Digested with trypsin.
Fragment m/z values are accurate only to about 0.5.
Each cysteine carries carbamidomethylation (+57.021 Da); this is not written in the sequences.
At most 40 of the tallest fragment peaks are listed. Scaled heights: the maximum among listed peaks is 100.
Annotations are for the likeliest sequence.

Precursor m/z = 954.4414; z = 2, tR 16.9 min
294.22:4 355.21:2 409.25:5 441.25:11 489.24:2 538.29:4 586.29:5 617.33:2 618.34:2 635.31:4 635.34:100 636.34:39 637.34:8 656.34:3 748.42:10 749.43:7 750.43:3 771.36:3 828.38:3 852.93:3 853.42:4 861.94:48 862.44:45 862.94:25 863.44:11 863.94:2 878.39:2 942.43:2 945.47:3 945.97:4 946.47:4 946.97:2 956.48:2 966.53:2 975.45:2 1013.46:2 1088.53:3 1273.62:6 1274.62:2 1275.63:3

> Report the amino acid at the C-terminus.
K (lysine).

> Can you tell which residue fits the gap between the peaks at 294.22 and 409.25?
Observed 115.03, residue mass 115.03, matched to aspartate (D).

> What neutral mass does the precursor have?
1906.868 Da [(m/z − 1.00728) × 2].

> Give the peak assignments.
y2 (294.22), y3 (409.25), y4 (538.29), y5 (635.34), y6 (748.42), y8 (966.53), y16²⁺ (861.94), b5 (441.25), b7 (656.34), b8 (771.36), b9 (828.38), b10 (942.43), b11 (1013.46), b13 (1273.62), y5-H2O (617.33), y16-H2O²⁺ (852.93), prec-H2O²⁺ (945.47), y5 isotope (636.34), b13 isotope (1274.62)

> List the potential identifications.
GQPASSQDGNAFIPEDFK (secure)

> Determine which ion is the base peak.
You are looking at y5 at m/z 635.34, which corresponds to the last 5 residues (PEDFK), charge 1+.